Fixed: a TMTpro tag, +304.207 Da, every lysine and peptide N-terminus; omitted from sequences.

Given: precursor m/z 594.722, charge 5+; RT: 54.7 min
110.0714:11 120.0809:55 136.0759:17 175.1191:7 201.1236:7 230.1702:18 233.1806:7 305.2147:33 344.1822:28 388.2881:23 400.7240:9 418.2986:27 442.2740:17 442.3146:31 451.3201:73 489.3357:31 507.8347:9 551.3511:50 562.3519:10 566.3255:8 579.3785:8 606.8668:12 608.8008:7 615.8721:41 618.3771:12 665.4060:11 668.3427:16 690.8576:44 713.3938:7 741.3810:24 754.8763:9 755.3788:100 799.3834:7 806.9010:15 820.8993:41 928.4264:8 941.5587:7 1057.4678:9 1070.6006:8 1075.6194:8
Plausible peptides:
* LAEQAERYDEMVESMKK: very strong
PTMs: only the fixed ones
Calculated monoisotopic mass: 2968.5820 Da
Taxon: Homo sapiens
Measured neutral mass: 2968.574 Da
Assigned peaks:
136.0759 imm. Y
305.2147 tag ion
418.2986 b1
442.3146 y2++
451.3201 y1
489.3357 b2
507.8347 y3++
551.3511 y4++
606.8668 y5-H2O++
615.8721 y5++
618.3771 b3
665.4060 y6++
690.8576 b9++
755.3788 b10++
820.8993 b11++

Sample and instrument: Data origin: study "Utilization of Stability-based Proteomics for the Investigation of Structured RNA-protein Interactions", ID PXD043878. The biological material was derived from Homo sapiens. Sample details: strain: LNCaP; material: nuclear lysate. The protein sample was treated with trypsin for digestion. Run on Orbitrap Exploris 480, fragmented with HCD.